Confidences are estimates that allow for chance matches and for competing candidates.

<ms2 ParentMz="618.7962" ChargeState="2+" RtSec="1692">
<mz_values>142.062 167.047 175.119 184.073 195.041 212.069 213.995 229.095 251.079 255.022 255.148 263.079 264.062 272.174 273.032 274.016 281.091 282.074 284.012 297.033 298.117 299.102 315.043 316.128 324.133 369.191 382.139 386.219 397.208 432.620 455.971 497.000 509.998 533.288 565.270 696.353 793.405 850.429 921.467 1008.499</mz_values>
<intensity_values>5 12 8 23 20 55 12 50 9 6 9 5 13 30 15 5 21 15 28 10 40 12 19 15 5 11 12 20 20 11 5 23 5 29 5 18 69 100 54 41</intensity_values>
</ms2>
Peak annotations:
ion	m/z
y(1)	175.119
y(2)	272.174
y(3)	386.219
y(4)	533.288
y(5)	696.353
y(6)	793.405
y(6)++	397.208
y(7)	850.429
y(8)	921.467
y(9)	1008.499
b(2)	229.095
b(3)	316.128
y(2)-NH3	255.148
y(3)-NH3	369.191
b(2)-NH3	212.069
b(3)-H2O	298.117
b(3)-NH3	299.102
Assignment: NNSAGPYFNPR, probability 99%
PTMs: none
Elemental formula: C54H77N17O17
Calculated monoisotopic mass: 1235.5683 Da
Matched intensity: 67%
Cleavages seen: 9 of 10
Protein: Zinc finger matrin-type protein 3 (ZMAT3, Q9HA38)
Organism: Homo sapiens
Precursor neutral mass: 1235.578 Da
Order not shown by the fragments: none

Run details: Species sampled: Homo sapiens. Fragmentation method: HCD.